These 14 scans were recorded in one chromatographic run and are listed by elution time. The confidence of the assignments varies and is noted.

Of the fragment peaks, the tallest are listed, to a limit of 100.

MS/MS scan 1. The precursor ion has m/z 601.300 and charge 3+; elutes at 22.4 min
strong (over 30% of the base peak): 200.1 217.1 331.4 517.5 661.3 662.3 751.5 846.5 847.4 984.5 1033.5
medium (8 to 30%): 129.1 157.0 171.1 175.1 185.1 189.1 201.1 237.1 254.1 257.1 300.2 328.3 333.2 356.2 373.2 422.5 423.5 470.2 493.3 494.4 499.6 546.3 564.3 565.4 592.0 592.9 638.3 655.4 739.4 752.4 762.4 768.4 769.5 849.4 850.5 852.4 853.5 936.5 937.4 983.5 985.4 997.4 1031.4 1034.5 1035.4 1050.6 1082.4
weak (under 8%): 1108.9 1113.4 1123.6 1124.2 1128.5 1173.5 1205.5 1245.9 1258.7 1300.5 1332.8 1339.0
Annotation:
157.0	y1-H2O+
175.1	y1+
200.1	a2+
328.3	a3+ or b6++
331.4	y7++
356.2	b3+
470.2	b4+
493.3	y5+
517.5	y11++
546.3	y6-H2O+
564.3	y6+
638.3	b6-NH3+ or y13++
661.3	y7+
662.3	y7+ isotope
762.4	y8+
768.4	b7+
849.4	y9+
850.5	y9+ isotope
936.5	y10+
937.4	y10+ isotope
1033.5	y11+
1034.5	y11+ isotope
1123.6	b11-NH3+
Top candidate: NLQNGQLPSSTPASSGSR picked at isotope +1
Probability: 99%
Runners-up: none
Intensity explained: 43%
Residues whose order the peaks leave open: N1-Q3, G5-L7, S14-S17

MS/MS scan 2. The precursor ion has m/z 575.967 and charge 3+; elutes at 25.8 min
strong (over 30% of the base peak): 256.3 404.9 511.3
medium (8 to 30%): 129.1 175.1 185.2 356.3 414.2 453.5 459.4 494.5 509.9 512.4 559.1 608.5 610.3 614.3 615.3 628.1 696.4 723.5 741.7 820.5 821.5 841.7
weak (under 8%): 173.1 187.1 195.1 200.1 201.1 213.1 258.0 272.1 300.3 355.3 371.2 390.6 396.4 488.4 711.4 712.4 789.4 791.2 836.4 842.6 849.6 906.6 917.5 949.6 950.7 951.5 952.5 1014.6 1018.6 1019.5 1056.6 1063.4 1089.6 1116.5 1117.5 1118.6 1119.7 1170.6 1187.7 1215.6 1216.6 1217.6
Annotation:
175.1	y1+
256.3	y5++
356.3	b6-H3PO4++
404.9	b7-H3PO4++
414.2	y4+
453.5	b8-H3PO4++ or b7++
459.4	y9++
494.5	b13+++
509.9	b9-H3PO4++
511.3	y5+
512.4	y5+ isotope
559.1	b9++ or b10-H3PO4++
608.5	b10++
610.3	y6+
614.3	b5-H3PO4+
615.3	b5-H3PO4+ isotope
696.4	b12-H2O++
711.4	b6-H3PO4+
712.4	b5+
723.5	y7+
791.2	b6-H2O+
820.5	y8+
821.5	y8+ isotope
917.5	y9+
1014.6	y10+
1018.6	b9-H3PO4+
1116.5	b9+
1215.6	b10+
1216.6	b10+ isotope
Top candidate: MRKDT[Phospho]PPPLVPPAAR
Probability: 80%
Runners-up: other (prob. 20%)

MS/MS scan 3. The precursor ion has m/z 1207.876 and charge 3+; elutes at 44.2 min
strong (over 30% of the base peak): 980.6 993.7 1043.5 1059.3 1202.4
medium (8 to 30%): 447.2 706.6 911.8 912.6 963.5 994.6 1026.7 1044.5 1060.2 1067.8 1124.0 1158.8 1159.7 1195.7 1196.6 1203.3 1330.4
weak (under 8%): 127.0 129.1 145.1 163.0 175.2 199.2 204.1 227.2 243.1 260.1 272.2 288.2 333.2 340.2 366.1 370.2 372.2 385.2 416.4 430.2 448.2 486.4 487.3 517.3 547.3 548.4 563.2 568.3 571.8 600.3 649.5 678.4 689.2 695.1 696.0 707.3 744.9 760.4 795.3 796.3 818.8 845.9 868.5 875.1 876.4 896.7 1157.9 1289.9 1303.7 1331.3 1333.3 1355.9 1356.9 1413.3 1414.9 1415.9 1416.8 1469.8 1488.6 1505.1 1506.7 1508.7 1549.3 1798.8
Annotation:
333.2	y3+
447.2	y4+
448.2	y4+ isotope
600.3	b5+
649.5	y6+
706.6	y7+
876.4	y9+
911.8	b8+
912.6	y18++
963.5	y10+
993.7	y19++
1026.7	b9+
1059.3	b29+++ or y20-NH3++
1067.8	y20++
1158.8	y12-NH3+
1195.7	b20++
1330.4	b23++
1488.6	b13+
Top candidate: RMPSQPLTDSMEDFYPNKN[Deamidated]HGPDSGIGSDNGEK
Probability: 40%
Runners-up: RMPSQPLTDSMEDFYPN[Deamidated]KNHGPDSGIGSDNGEK (prob. 30%); RMPSQPLTDSMEDFYPNKNHGPDSGIGSDNGEK picked at isotope +1 (prob. 15%)

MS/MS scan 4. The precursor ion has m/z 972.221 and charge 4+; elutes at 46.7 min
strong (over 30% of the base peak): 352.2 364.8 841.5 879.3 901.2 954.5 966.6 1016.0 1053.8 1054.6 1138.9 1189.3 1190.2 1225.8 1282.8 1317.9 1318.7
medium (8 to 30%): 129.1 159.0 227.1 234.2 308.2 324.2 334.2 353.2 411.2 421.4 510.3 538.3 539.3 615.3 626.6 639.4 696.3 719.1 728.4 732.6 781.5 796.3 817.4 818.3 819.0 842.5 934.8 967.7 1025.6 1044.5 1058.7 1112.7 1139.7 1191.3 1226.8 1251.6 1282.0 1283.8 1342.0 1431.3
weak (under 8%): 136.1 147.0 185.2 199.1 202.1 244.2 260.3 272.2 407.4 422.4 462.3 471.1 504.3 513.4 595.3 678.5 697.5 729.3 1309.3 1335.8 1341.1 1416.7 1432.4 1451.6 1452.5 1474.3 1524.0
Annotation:
129.1	a1+ or y1-H2O+
136.1	Imm-Y
147.0	y1+
227.1	b2-NH3+
244.2	b2+
260.3	y2+
308.2	b5++
364.8	b6++
421.4	b7++
510.3	y4+
513.4	b9++
615.3	b5+
626.6	b11++
678.5	y6-H2O+
696.3	y6+
697.5	y6+ isotope
728.4	b6+
841.5	b7+
842.5	b7+ isotope
954.5	y27+++
1025.6	b9+
1112.7	y21++
1225.8	y23++
1251.6	b11+
1317.9	y25++
Top candidate: RSFSHLLPSPEPSPEGSYVGQHSQGLGGHYADSYLK picked at isotope +1
Probability: 85%
Runners-up: other (prob. 15%)
Intensity explained: 28%
Residues whose order the peaks leave open: R1-S2, F3-H5, P8-S9, P10-E11, P12-S13, P14-E15, G16-Y30, A31-D32, S33-Y34

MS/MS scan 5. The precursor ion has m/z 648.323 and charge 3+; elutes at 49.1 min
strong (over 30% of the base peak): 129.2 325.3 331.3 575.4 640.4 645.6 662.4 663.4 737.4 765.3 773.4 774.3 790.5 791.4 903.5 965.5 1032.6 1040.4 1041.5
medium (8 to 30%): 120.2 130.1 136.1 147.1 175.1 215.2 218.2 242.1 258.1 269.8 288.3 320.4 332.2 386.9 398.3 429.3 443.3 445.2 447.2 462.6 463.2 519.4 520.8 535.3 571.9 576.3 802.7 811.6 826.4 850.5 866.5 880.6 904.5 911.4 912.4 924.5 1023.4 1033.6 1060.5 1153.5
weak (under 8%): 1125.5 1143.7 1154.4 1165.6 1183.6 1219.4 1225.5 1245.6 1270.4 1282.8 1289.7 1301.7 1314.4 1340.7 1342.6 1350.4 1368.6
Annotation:
120.2	Imm-F
129.2	y1-H2O+
147.1	y1+
218.2	y2+
288.3	y5++
331.3	y3+
443.3	y8-H2O++
447.2	b8-H2O++
520.8	b9++
571.9	y10-H2O++
575.4	y5+
576.3	y5+ isotope
662.4	y6+
663.4	y6+ isotope
765.3	b7-H2O+
773.4	y7-NH3+
774.3	y7-NH3+ isotope
790.5	y7+
791.4	y7+ isotope
903.5	y8+
904.5	y8+ isotope
911.4	b8+
912.4	b8+ isotope
1032.6	y9+
1033.6	y9+ isotope
1040.4	b9+
1041.5	b9+ isotope
1125.5	a10+
1143.7	y10-NH3+
1153.5	b10+
1154.4	b10+ isotope
1183.6	b11-H3PO4+
1368.6	b12+
Top candidate: KTTSS[Phospho]PTQELQSPFLAK
Probability: 65%
Runners-up: KTTS[Phospho]SPTQELQSPFLAK (prob. 20%); KT[Phospho]TSSPTQELQSPFLAK (prob. 5%); KTT[Phospho]SSPTQELQSPFLAK (prob. 5%)

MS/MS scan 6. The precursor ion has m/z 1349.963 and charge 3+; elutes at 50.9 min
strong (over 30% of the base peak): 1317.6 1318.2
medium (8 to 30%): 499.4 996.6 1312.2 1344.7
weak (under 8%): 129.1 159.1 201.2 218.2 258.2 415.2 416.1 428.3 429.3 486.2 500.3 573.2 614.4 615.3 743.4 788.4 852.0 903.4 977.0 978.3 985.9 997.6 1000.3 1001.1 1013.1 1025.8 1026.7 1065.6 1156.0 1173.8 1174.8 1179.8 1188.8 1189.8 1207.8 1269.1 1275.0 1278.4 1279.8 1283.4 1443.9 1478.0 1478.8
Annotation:
129.1	y1-H2O+
159.1	Imm-W
218.2	y2+
415.2	b3+
416.1	b3+ isotope
428.3	y4+
429.3	y4+ isotope
486.2	b4+
499.4	y5+
500.3	y5+ isotope
573.2	b5+
614.4	y6+
743.4	y7+
788.4	b7+
903.4	b8+
996.6	y10+
997.6	y10+ isotope
1173.8	y23++
1189.8	b22++
1317.6	p-H3PO4+++
1478.0	b28-H3PO4++
Top candidate: DLWASKSDNEETLGRPAQPPNAGES[Phospho]PHSPGVEDAPIAK
Probability: 45%
Runners-up: DLWASKSDNEETLGRPAQPPNAGESPHS[Phospho]PGVEDAPIAK (prob. 35%); other (prob. 20%)

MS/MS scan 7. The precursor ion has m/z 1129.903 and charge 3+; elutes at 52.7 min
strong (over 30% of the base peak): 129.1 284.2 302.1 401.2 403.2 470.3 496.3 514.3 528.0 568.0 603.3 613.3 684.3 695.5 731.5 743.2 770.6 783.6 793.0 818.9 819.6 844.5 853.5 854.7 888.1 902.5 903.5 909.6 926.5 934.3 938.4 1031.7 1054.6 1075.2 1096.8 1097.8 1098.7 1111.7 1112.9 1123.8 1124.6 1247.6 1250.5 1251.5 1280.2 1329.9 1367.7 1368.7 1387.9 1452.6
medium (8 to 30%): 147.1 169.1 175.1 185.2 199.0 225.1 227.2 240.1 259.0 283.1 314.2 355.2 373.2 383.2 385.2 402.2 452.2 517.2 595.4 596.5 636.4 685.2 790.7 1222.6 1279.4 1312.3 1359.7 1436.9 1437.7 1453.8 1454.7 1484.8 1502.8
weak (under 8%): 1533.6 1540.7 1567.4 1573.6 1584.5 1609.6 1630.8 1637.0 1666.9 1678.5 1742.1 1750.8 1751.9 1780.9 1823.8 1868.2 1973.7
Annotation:
129.1	y1-H2O+
147.1	y1+
225.1	b2+
284.2	b6++
355.2	a4+
383.2	b4+
452.2	b5-H2O+
470.3	b5+
528.0	y9++
568.0	b12++
603.3	y5+
695.5	b7+
731.5	y6+
770.6	y14++
844.5	y7+
853.5	b9+
1054.6	y9+
1123.8	p-H2O+++
1247.6	b13+
1367.7	y12+
1502.8	y29++
1637.0	y15+
1750.8	b18+
1751.9	b18+ isotope
1780.9	y17+
Top candidate: HSGTSPQASPALLTEEGSPTAPTDPILKPEETK picked at isotope +1
Probability: 99%
Runners-up: none
Intensity explained: 27%
Residues whose order the peaks leave open: H1-S2, G3-T4, A8-S9, P10-L12, T14-E16, G17-S18, T20-A21, P22-D24, P25-I26, P29-T32

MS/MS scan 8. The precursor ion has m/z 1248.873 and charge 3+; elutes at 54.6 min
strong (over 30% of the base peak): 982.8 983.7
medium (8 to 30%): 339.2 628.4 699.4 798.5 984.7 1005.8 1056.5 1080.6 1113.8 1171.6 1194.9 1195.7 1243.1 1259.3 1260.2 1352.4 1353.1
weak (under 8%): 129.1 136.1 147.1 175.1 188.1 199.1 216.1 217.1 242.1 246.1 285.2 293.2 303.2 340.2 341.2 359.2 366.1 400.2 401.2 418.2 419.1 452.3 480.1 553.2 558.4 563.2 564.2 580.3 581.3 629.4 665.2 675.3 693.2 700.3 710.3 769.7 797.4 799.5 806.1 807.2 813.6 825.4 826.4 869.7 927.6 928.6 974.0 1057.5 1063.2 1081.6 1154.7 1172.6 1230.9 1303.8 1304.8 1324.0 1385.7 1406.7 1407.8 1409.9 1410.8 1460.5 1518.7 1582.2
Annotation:
136.1	Imm-Y
175.1	y1+
216.1	b2+
246.1	y2+
303.2	b3+
400.2	b4-H2O+
401.2	b4-NH3+
418.2	b4+
419.1	b4+ isotope
553.2	a5+
563.2	b5-H2O+
581.3	b5+
628.4	y6+
629.4	y6+ isotope
699.4	y7+
700.3	y7+ isotope
710.3	b6+
798.5	y8+
799.5	y8+ isotope
806.1	y15++
825.4	b7+
826.4	b7+ isotope
982.8	b27+++
1005.8	y19++
1056.5	y10+
1057.5	y10+ isotope
1063.2	y20++
1113.8	y21++
1154.7	y11-NH3+
1171.6	y11+
1172.6	y11+ isotope
1194.9	y22++
1259.3	y24++
1352.4	y26++
1385.7	y13+
1409.9	y27++
Top candidate: TNSDYEDTDGEGAYTDREGGPQDVDEEVAPTALAR picked at isotope +1
Probability: 85%
Runners-up: other (prob. 15%)
Intensity explained: 58%
Residues whose order the peaks leave open: T1-N2, G10-E11, G12-A13, R17-G20, P21-Q22, D23-V24, P30-L33

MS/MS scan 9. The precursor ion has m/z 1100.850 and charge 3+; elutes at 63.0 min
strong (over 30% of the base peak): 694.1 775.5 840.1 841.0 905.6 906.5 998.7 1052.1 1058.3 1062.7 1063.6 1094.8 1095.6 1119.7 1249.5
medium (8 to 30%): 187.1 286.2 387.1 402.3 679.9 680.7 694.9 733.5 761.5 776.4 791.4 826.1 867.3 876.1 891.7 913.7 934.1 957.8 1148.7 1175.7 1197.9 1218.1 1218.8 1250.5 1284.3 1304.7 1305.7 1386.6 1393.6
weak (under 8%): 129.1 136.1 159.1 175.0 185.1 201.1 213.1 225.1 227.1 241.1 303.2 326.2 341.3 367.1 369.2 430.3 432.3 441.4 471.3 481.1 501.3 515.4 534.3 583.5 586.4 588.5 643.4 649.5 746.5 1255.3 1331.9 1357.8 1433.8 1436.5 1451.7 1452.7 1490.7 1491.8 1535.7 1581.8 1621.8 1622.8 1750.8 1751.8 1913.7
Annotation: none
Top candidate: not identified

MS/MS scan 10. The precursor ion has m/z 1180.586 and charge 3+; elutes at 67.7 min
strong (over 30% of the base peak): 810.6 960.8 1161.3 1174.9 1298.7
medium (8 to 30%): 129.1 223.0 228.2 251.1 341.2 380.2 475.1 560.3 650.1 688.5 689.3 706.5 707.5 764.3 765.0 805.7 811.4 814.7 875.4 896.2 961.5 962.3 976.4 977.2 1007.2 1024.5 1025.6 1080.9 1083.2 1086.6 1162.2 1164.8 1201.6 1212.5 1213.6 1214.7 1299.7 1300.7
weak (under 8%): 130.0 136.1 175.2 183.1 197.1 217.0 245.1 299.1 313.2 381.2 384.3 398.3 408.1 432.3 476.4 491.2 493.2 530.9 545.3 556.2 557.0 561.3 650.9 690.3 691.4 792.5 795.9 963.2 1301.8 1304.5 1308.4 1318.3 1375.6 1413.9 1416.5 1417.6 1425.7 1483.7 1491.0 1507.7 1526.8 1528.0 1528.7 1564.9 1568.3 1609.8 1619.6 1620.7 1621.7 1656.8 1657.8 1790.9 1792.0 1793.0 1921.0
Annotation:
136.1	Imm-Y
175.2	y1+
228.2	b2+
299.1	b3+
384.3	a4+
432.3	y3+
556.2	y9++
560.3	y4+
561.3	y4+ isotope
688.5	y11++
707.5	b12++
764.3	b13++
805.7	b14-H2O++
814.7	b14++
896.2	b15++
960.8	b16++
1007.2	y16++
1024.5	y8+
1025.6	y8+ isotope
1080.9	y26+++
1212.5	y10+
1213.6	y10+ isotope
1375.6	y11+
1413.9	b12+
1526.8	b13+
1619.6	y13+
1790.9	b15+
1792.0	b15+ isotope
Top candidate: VKAIYDIERPDLITYEPFYTSGYEDKQER picked at isotope +1
Probability: 55%
Runners-up: other (prob. 45%)

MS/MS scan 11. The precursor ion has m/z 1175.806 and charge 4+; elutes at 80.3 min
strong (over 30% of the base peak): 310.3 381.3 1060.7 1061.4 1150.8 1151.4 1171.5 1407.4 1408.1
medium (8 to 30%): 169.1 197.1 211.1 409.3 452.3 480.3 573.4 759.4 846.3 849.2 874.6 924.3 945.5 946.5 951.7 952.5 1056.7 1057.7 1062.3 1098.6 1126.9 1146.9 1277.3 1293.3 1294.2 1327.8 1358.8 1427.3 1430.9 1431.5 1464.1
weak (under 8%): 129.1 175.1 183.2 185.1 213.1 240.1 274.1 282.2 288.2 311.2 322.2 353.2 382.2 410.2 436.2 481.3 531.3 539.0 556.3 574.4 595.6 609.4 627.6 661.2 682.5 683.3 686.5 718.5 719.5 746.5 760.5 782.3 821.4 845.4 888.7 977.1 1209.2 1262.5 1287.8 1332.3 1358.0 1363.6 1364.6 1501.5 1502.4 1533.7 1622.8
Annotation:
169.1	a2+
175.1	y1+
197.1	b2+
282.2	a3+
310.3	b3+
322.2	y2+
381.3	a4+
409.3	b4+
410.2	b4+ isotope
436.2	y3+
452.3	a5+
480.3	b5+
481.3	b5+ isotope
573.4	y4+
574.4	y4+ isotope
682.5	y9++
746.5	y10++
759.4	y5+
760.5	y5+ isotope
821.4	b8+
888.7	b16++
924.3	b17++
945.5	y6+
946.5	y6+ isotope
951.7	y22+++
1126.9	y27+++
1262.5	y8+
1277.3	y19++
1293.3	y31+++
1327.8	y20++
1363.6	y9+
1364.6	y9+ isotope
1407.4	y34+++
1430.9	y35+++
1464.1	y36+++
Top candidate: VPLVAPEDLRDDVIENAPTTHTEEYSGEEKTWMWWHNFR picked at isotope +2
Probability: 85%
Runners-up: VPLVAPEDLRDDVIEN[Deamidated]APTTHTEEYSGEEKTWMWWHNFR picked at isotope +1 (prob. 15%)
Intensity explained: 40%
Residues whose order the peaks leave open: V1-P2, P6-D8, L9-D12, V13-N16, P18-T19, H21-E29, W32-M33

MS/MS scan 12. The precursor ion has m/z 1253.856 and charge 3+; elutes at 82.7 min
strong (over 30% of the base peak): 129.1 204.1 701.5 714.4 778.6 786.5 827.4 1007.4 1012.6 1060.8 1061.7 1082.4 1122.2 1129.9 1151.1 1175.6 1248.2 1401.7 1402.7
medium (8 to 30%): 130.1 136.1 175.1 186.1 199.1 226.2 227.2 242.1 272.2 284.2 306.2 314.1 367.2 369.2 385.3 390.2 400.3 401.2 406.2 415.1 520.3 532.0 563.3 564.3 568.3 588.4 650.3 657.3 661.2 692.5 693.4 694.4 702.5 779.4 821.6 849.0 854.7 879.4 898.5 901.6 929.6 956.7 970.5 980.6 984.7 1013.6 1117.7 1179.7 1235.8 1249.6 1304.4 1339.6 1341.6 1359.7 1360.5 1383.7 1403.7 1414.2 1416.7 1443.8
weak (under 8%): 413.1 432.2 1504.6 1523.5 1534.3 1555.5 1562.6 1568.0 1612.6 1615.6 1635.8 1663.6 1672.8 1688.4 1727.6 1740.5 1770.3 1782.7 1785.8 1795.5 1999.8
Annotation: none
Top candidate: unidentified

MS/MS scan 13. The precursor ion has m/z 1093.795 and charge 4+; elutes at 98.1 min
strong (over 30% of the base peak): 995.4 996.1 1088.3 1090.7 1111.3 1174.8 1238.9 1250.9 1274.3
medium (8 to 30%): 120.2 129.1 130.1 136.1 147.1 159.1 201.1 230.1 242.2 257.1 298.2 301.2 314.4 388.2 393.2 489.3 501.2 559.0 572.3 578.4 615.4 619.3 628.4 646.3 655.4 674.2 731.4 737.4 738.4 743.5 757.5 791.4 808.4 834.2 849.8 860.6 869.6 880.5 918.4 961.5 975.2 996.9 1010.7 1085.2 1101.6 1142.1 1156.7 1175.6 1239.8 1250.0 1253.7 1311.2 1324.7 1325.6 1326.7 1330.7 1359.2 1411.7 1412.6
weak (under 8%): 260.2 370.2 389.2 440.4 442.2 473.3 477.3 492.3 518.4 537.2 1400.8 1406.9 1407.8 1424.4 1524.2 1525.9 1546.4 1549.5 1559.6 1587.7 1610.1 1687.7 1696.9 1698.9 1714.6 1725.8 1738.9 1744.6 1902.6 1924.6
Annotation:
129.1	y1-H2O+
136.1	Imm-Y
147.1	y1+
230.1	a2+
242.2	y2-H2O+
260.2	y2+
370.2	y3-H2O+
388.2	y3+
442.2	b4+
477.3	b9-H2O++
489.3	y4+
731.4	y6+
860.6	y7+
961.5	y8+
975.2	b17++
1090.7	y9+
1101.6	b20-H2O++
1174.8	b21++
1238.9	b22++
1253.7	y10+
1274.3	b23++
1324.7	y11+
1325.6	y11+ isotope
1411.7	y12+
1412.6	y12+ isotope
1424.4	b26++
1696.9	y15+
Top candidate: KELAELESALQEQHEVNASLQQAQGDLSAYETELETQLK picked at isotope +1
Probability: 95%
Runners-up: none
Intensity explained: 31%
Residues whose order the peaks leave open: K1-A4, E5-N17, A18-Q21, G25-D26, L34-E35

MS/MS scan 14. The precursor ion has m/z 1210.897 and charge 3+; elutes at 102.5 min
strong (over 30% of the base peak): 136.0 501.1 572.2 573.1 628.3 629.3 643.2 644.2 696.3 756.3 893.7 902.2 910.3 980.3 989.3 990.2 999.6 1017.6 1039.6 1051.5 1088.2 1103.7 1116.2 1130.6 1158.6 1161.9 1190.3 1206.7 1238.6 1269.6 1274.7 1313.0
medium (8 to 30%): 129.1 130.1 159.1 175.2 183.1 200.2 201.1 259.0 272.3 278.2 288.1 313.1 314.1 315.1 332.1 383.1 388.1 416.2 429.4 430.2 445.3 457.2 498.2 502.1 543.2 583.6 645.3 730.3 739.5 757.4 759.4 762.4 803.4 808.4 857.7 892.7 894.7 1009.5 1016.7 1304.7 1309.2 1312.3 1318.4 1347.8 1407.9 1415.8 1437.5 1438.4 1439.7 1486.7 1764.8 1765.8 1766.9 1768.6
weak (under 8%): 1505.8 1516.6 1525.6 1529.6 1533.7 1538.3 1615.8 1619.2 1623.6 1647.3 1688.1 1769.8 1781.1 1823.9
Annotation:
136.0	Imm-Y
159.1	Imm-W
175.2	y1+
272.3	b3+
383.1	b4-H2O+
498.2	b5-H2O+
628.3	y16+++
739.5	b7-H2O+
803.4	y6+
990.2	y17++
1016.7	y8+
1039.6	y18++
1088.2	b20++
1161.9	y20++
1269.6	y22++
1313.0	y23++
1437.5	y25++
1823.9	a17+
Top candidate: ALSEDLQTFSSEDEVPCCGYLNVLVNQGWKER picked at isotope +1
Probability: 30%
Runners-up: ALSEDLQ[Deamidated]TFSSEDEVPCCGYLNVLVNQGWKER (prob. 30%); ALSEDLQTFSSEDEVPCCGYLNVLVN[Deamidated]QGWKER (prob. 25%); other (prob. 15%)

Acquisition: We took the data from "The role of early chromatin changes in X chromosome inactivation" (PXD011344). This one is from Mus musculus. The study examines the order of chromatin and transcription changes during X chromosome loss of activity, induced by doxycycline-driven Xist expression in female mouse embryonic stem cells. To find HDAC3 interaction partners, anti-FLAG immunoprecipitations from endogenously 3xFLAG-tagged HDAC3 cells were compared with untagged parental cells by label-free mass spectrometry, in five replicates each. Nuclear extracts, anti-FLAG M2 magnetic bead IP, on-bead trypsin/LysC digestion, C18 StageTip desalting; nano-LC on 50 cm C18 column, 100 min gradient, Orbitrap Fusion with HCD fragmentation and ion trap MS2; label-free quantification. Sample details: strain: TX1072 female embryonic stem cell line or derived clone; material: embryonic stem cell nuclear extract; extract: anti-FLAG immunoprecipitation, on-bead digest. Digestion of the proteins employed trypsin. For these measurements the instrument was Orbitrap Fusion and fragmentation was done by HCD. Fragment masses are of low resolution, good to about 0.5 m/z.